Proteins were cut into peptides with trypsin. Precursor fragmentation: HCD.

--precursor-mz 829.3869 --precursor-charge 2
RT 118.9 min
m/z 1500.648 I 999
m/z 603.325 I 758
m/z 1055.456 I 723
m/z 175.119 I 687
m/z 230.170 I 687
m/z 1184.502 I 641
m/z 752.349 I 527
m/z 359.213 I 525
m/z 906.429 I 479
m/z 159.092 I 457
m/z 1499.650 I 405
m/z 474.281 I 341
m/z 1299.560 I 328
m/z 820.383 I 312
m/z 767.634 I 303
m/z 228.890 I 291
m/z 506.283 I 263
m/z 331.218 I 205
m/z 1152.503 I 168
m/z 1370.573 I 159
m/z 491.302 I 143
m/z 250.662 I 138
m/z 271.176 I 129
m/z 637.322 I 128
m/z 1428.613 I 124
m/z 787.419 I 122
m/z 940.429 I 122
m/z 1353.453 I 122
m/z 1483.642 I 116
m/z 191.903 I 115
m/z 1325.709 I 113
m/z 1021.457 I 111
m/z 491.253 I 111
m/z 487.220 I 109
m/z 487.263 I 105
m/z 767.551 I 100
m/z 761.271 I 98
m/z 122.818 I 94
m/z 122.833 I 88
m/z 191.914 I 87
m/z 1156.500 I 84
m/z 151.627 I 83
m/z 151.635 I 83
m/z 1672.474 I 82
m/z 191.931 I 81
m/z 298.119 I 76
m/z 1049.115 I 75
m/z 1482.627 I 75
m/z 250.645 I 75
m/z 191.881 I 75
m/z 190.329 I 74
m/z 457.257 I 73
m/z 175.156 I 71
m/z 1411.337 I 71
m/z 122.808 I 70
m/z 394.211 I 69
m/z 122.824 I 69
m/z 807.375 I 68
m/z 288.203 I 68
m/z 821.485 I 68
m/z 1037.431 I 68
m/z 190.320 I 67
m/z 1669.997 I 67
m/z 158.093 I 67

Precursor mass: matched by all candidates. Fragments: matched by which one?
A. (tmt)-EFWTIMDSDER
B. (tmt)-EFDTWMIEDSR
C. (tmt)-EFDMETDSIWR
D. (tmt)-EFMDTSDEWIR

The answer is (tmt)-EFMDTSDEWIR, option D. The b and y ions that match come to 6 for A, 6 for B, 10 for C and 16 for D.

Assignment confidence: very strong
Peak annotations: 158.093 y1-NH3; 159.092 Imm-W; 175.119 y1; 230.170 whole tag; 271.176 y2-NH3; 288.203 y2; 331.218 a1; 359.213 b1; 457.257 y3-NH3; 474.281 y3; 506.283 b2; 603.325 y4; 637.322 b3; 752.349 b4; 820.383 precursor-H2O++; 906.429 y7; 940.429 b6; 1021.457 y8; 1055.456 b7; 1152.503 y9; 1156.500 a8; 1184.502 b8; 1299.560 y10; 1370.573 b9